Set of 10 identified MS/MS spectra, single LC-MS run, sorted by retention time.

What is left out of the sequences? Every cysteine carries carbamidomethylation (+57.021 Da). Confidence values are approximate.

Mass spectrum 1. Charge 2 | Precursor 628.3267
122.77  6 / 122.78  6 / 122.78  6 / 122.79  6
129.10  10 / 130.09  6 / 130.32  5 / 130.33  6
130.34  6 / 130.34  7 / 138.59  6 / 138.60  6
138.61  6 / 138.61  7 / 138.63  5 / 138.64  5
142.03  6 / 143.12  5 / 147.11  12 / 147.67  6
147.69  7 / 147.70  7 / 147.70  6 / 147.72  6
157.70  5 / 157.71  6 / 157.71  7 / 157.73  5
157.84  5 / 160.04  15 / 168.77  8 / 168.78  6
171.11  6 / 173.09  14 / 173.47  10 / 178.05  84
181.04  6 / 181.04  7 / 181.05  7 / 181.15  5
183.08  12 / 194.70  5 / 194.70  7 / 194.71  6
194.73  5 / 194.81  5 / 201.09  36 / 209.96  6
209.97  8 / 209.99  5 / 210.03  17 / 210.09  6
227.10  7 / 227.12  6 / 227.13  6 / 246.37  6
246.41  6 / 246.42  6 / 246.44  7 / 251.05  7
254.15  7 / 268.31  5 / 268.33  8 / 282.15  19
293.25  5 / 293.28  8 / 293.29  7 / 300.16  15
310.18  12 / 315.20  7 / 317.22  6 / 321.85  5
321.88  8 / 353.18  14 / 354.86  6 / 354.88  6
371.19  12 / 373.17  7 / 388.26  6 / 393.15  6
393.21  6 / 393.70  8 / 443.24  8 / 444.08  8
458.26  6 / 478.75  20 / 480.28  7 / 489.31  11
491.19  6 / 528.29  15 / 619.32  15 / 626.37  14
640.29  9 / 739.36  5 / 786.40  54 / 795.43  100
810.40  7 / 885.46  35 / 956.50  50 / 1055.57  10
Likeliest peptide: EAVAVCHTAGIK
Assignment confidence: 99%
Assigned peaks: 147.11 y1, 317.22 y3, 388.26 y4, 489.31 y5, 626.37 y6, 786.40 y7, 393.70 y7^2, 885.46 y8, 443.24 y8^2, 956.50 y9, 478.75 y9^2, 1055.57 y10, 528.29 y10^2, 201.09 b2, 300.16 b3, 371.19 b4, 129.10 y1-H2O, 130.09 y1-NH3, 183.08 b2-H2O, 282.15 b3-H2O, 353.18 b4-H2O, 173.09 a2, 619.32 precursor-H2O^2

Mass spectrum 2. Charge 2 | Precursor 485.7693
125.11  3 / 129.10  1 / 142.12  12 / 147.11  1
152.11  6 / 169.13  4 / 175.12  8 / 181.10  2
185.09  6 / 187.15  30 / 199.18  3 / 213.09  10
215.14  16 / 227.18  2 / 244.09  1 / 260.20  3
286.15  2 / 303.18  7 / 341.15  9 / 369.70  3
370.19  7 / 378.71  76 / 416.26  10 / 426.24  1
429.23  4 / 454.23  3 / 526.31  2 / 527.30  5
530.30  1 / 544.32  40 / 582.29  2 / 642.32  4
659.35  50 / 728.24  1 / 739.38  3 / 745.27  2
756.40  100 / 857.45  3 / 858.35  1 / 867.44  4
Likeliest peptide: LTPDQIQR
Assignment confidence: 99%
Assigned peaks: 175.12 y1, 303.18 y2, 416.26 y3, 544.32 y4, 659.35 y5, 756.40 y6, 378.71 y6^2, 857.45 y7, 429.23 y7^2, 215.14 b2, 286.15 y2-NH3, 526.31 y4-H2O, 527.30 y4-NH3, 642.32 y5-NH3, 739.38 y6-NH3, 369.70 y6-H2O^2, 370.19 y6-NH3^2, 187.15 a2, 185.09 int PD-CO, 213.09 int PD, 244.09 int DQ, 341.15 int PDQ, 454.23 int PDQI, 582.29 int PDQIQ

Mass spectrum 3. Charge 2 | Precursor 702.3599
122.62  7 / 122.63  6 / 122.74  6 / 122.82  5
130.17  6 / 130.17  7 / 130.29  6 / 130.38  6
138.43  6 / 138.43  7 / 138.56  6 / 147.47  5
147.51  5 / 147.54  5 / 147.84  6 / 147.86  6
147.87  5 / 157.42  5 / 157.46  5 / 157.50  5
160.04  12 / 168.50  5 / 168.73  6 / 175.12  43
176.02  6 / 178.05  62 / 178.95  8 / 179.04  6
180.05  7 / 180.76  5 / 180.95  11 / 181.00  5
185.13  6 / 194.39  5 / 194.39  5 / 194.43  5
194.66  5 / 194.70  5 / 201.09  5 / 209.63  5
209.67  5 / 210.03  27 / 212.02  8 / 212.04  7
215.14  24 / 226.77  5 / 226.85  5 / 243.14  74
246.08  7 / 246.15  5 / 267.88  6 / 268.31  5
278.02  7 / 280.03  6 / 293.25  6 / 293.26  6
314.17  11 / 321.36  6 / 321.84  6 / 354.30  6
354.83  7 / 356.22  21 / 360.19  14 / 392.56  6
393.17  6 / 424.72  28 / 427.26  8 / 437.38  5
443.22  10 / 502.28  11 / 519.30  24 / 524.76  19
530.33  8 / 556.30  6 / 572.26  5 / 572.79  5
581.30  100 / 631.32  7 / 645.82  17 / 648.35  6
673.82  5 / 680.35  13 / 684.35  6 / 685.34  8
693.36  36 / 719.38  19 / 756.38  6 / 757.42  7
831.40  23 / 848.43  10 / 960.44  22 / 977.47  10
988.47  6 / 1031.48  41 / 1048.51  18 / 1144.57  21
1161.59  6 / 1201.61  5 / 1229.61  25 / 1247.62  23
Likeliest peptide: LEIAEEAESTRR
Assignment confidence: 99%
Assigned peaks: 175.12 y1, 519.30 y4, 648.35 y5, 719.38 y6, 360.19 y6^2, 848.43 y7, 424.72 y7^2, 977.47 y8, 1048.51 y9, 524.76 y9^2, 1161.59 y10, 581.30 y10^2, 645.82 y11^2, 243.14 b2, 356.22 b3, 427.26 b4, 556.30 b5, 685.34 b6, 756.38 b7, 1229.61 b11, 502.28 y4-NH3, 631.32 y5-NH3, 831.40 y7-NH3, 960.44 y8-NH3, 1031.48 y9-NH3, 1144.57 y10-NH3, 572.79 y10-NH3^2, 215.14 a2, 1201.61 a11, 693.36 precursor-H2O^2, 185.13 int IA, 201.09 int AE, 314.17 int EIA, 443.22 int EIAE

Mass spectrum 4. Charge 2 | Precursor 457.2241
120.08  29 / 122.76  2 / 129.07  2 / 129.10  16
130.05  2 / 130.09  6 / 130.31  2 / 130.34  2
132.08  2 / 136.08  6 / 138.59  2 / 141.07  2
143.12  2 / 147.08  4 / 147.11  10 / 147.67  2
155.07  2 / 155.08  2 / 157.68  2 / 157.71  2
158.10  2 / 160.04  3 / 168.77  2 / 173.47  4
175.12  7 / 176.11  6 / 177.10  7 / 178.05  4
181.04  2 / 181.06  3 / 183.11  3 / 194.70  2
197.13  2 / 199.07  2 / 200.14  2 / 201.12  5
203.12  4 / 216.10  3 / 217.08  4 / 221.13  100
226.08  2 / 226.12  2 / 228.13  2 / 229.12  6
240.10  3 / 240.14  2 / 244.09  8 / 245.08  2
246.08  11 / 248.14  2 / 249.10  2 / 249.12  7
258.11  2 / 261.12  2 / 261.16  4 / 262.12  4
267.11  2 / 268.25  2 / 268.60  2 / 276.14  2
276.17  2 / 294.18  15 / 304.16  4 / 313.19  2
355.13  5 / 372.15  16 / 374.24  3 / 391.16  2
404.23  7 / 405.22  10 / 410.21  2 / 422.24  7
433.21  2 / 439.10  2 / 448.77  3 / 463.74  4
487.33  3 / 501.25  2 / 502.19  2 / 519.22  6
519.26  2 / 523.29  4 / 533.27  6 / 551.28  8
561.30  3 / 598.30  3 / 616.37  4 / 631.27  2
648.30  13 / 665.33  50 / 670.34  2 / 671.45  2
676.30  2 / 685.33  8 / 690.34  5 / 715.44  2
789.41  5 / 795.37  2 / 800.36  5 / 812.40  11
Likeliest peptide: TFNEQFK
Assignment confidence: 99%
Assigned peaks: 147.11 y1, 294.18 y2, 422.24 y3, 551.28 y4, 665.33 y5, 812.40 y6, 249.12 b2, 129.10 y1-H2O, 130.09 y1-NH3, 276.17 y2-H2O, 404.23 y3-H2O, 405.22 y3-NH3, 533.27 y4-H2O, 648.30 y5-NH3, 795.37 y6-NH3, 221.13 a2, 216.10 int NE-CO, 226.08 int NE-H2O, 240.10 int EQ-H2O, 244.09 int NE, 248.14 int QF-CO, 258.11 int EQ, 262.12 int FN, 276.14 int QF, 372.15 int NEQ, 391.16 int FNE, 519.22 int FNEQ, 120.08 immonium F

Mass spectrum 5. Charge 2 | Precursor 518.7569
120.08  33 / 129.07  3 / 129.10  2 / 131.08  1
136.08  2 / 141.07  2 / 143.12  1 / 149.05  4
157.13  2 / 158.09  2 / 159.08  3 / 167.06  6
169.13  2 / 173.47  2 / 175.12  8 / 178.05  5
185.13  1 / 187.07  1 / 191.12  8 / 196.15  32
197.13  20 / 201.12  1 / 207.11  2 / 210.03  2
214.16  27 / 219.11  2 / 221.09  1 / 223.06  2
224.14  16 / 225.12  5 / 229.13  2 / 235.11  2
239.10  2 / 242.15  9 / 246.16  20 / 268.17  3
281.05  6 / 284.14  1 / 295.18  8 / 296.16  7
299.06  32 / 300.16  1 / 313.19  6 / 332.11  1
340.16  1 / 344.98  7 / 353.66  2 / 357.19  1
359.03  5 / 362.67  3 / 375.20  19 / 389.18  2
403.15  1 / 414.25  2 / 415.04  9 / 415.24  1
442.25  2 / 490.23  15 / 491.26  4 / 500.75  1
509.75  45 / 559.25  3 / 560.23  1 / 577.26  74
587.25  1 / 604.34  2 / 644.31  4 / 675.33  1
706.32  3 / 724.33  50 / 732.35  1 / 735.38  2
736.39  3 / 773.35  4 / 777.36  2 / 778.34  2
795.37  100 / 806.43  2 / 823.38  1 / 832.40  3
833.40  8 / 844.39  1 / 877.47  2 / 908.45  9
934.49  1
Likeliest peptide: QLAFSDEAR
Assignment confidence: 99%
Assigned peaks: 175.12 y1, 246.16 y2, 375.20 y3, 490.23 y4, 577.26 y5, 724.33 y6, 362.67 y6^2, 795.37 y7, 908.45 y8, 242.15 b2, 313.19 b3, 158.09 y1-NH3, 229.13 y2-NH3, 357.19 y3-H2O, 559.25 y5-H2O, 560.23 y5-NH3, 706.32 y6-H2O, 353.66 y6-H2O^2, 777.36 y7-H2O, 778.34 y7-NH3, 389.18 y7-H2O^2, 224.14 b2-H2O, 225.12 b2-NH3, 295.18 b3-H2O, 296.16 b3-NH3, 442.25 b4-H2O, 644.31 b6-H2O, 773.35 b7-H2O, 844.39 b8-H2O, 214.16 a2, 509.75 precursor-H2O^2, 157.13 int LA-CO, 185.13 int LA, 191.12 int AF-CO, 207.11 int FS-CO, 219.11 int AF, 235.11 int FS, 332.11 int SDE, 403.15 int SDEA, 120.08 immonium F

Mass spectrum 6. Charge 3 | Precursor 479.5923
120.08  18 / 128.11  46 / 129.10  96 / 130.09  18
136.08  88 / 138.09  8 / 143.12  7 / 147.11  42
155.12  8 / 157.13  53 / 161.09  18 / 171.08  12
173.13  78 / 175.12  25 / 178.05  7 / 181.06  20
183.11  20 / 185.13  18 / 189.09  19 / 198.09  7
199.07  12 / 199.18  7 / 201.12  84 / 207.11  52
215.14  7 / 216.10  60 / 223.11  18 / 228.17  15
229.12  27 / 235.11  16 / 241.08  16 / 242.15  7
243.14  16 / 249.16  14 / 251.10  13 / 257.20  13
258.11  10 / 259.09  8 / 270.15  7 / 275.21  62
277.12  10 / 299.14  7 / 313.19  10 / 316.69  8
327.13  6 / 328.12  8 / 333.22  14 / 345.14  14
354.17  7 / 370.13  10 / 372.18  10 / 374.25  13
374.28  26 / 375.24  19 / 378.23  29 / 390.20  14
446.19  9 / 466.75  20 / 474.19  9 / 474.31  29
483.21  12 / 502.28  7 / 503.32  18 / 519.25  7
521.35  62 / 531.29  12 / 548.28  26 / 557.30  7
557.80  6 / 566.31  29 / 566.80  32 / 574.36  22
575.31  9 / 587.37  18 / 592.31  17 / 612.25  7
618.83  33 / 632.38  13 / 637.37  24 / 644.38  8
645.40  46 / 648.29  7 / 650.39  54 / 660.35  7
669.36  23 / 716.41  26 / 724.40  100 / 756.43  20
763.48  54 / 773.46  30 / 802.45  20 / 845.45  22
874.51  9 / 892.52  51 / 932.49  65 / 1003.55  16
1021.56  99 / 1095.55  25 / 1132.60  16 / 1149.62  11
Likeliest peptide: VTSQEELEFVKK
Assignment confidence: 99%
Assigned peaks: 147.11 y1, 275.21 y2, 374.28 y3, 521.35 y4, 650.39 y5, 763.48 y6, 892.52 y7, 1021.56 y8, 1149.62 y9, 575.31 y9^2, 618.83 y10^2, 669.36 y11^2, 201.12 b2, 129.10 y1-H2O, 130.09 y1-NH3, 257.20 y2-H2O, 632.38 y5-H2O, 316.69 y5-H2O^2, 874.51 y7-H2O, 1003.55 y8-H2O, 502.28 y8-H2O^2, 1132.60 y9-NH3, 566.31 y9-H2O^2, 566.80 y9-NH3^2, 660.35 y11-H2O^2, 183.11 b2-H2O, 270.15 b3-H2O, 173.13 a2, 327.13 int SQE-H2O, 345.14 int SQE, 354.17 int EEL-H2O, 372.18 int EEL, 390.20 int LEF, 446.19 int TSQE, 474.19 int SQEE, 519.25 int ELEF, 120.08 immonium F

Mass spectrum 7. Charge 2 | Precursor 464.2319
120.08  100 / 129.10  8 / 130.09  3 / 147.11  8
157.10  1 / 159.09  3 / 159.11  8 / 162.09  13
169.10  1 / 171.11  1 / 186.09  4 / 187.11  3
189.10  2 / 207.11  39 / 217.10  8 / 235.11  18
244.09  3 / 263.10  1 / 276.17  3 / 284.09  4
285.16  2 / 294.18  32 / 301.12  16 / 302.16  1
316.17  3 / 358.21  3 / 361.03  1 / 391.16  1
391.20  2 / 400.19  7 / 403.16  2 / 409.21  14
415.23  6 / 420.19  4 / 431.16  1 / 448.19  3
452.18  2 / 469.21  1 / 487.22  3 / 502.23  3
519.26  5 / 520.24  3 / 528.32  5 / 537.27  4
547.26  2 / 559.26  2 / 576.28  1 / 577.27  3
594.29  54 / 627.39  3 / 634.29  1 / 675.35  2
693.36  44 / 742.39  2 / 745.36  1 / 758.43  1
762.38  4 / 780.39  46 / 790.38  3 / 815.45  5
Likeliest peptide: FSVGQDFK
Assignment confidence: 99%
Assigned peaks: 147.11 y1, 294.18 y2, 409.21 y3, 537.27 y4, 594.29 y5, 693.36 y6, 780.39 y7, 235.11 b2, 391.20 b4, 519.26 b5, 634.29 b6, 129.10 y1-H2O, 130.09 y1-NH3, 276.17 y2-H2O, 520.24 y4-NH3, 576.28 y5-H2O, 577.27 y5-NH3, 675.35 y6-H2O, 762.38 y7-H2O, 217.10 b2-H2O, 316.17 b3-H2O, 502.23 b5-NH3, 207.11 a2, 157.10 int VG, 159.11 int SV-CO, 169.10 int SV-H2O, 186.09 int GQ, 187.11 int SV, 244.09 int QD, 263.10 int DF, 285.16 int VGQ, 301.12 int GQD, 391.16 int QDF, 400.19 int VGQD, 448.19 int GQDF, 120.08 immonium F

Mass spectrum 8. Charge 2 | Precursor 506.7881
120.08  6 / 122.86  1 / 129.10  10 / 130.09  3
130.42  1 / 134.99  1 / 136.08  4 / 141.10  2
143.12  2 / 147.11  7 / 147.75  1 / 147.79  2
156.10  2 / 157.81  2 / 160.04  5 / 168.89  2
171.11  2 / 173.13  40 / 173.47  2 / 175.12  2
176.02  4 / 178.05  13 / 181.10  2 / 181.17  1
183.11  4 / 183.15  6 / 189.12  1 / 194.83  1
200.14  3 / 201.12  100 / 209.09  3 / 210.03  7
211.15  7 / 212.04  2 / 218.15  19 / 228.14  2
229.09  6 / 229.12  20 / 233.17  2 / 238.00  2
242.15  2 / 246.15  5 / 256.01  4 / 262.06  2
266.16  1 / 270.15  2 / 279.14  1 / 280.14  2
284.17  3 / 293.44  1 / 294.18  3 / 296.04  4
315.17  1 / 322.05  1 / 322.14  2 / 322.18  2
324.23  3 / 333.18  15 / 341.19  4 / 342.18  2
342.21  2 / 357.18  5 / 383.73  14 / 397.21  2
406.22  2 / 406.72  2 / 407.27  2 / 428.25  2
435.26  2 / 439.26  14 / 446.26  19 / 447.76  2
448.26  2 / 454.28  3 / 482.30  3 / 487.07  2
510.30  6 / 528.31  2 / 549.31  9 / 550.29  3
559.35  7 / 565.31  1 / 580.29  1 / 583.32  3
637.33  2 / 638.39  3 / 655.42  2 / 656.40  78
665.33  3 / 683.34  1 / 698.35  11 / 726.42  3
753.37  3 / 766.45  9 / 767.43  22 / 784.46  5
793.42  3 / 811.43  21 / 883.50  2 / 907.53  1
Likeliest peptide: DIQPILDAK
Assignment confidence: 99%
Assigned peaks: 147.11 y1, 218.15 y2, 333.18 y3, 446.26 y4, 559.35 y5, 656.40 y6, 784.46 y7, 229.12 b2, 357.18 b3, 129.10 y1-H2O, 130.09 y1-NH3, 200.14 y2-H2O, 315.17 y3-H2O, 428.25 y4-H2O, 638.39 y6-H2O, 766.45 y7-H2O, 767.43 y7-NH3, 383.73 y7-H2O^2, 549.31 b5-H2O, 550.29 b5-NH3, 201.12 a2, 183.15 int PI-CO, 211.15 int PI, 242.15 int IQ, 324.23 int PIL, 342.21 int ILD, 439.26 int PILD, 510.30 int PILDA

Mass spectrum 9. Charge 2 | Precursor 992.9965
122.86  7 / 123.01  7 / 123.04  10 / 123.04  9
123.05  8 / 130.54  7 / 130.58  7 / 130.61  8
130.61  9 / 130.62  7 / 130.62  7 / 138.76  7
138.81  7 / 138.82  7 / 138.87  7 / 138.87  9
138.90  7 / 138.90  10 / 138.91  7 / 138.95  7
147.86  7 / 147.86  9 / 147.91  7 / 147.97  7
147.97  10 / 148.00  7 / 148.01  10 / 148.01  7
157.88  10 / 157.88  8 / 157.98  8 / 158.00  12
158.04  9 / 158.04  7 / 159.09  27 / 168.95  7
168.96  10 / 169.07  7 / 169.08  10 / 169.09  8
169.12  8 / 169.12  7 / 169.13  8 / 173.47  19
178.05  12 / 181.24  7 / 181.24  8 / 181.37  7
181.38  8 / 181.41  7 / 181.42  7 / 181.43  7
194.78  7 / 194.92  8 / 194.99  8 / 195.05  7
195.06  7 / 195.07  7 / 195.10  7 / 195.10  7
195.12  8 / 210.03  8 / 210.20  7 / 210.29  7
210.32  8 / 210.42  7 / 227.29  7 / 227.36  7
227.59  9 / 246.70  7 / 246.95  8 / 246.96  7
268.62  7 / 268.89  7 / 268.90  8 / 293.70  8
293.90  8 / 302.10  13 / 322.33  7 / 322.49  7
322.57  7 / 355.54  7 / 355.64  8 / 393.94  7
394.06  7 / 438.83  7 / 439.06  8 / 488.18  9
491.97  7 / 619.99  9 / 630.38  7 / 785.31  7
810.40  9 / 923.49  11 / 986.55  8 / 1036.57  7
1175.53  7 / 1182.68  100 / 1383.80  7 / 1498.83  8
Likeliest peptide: DDAWDSLPVEVQEQLIK
Assignment confidence: 90%
Assigned peaks: 630.38 y5, 986.55 y8, 1182.68 y10, 302.10 b3, 488.18 b4, 785.31 b7-H2O, 159.09 immonium W

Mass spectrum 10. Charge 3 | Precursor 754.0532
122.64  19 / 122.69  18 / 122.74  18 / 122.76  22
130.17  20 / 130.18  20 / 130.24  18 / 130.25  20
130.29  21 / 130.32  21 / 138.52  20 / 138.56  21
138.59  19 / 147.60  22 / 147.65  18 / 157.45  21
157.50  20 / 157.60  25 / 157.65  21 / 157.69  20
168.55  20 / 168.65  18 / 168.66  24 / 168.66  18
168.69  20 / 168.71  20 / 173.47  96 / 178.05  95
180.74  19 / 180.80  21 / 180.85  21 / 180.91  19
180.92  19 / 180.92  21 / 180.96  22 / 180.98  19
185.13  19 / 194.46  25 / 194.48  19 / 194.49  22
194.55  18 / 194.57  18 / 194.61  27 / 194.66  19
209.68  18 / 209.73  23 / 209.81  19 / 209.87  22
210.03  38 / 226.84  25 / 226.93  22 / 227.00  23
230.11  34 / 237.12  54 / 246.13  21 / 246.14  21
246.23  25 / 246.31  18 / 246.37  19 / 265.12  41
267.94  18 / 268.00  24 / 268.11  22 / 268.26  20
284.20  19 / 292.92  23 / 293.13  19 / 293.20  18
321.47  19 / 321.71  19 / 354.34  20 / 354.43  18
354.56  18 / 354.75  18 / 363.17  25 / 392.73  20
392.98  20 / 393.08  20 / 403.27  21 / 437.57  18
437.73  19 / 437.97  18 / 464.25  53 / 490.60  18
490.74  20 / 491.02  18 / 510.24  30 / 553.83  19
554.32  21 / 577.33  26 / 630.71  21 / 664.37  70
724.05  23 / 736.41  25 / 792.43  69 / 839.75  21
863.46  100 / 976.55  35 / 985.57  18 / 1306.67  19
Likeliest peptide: TYLGTFTGISNELAQSLTTSR
Assignment confidence: 90%
Assigned peaks: 464.25 y4, 577.33 y5, 664.37 y6, 792.43 y7, 863.46 y8, 976.55 y9, 1306.67 y12, 265.12 b2, 237.12 a2

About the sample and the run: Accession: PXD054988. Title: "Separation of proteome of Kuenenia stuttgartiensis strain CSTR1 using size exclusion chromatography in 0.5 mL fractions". Organism: Candidatus Kuenenia stuttgartensis. Experimental condition: run type: fraction series; strain: CSTR1; material: cell extract; extract: size exclusion fraction F4 (0.5 mL); fraction: F4. Proteolysis: trypsin. Measured on Orbitrap Fusion (HCD).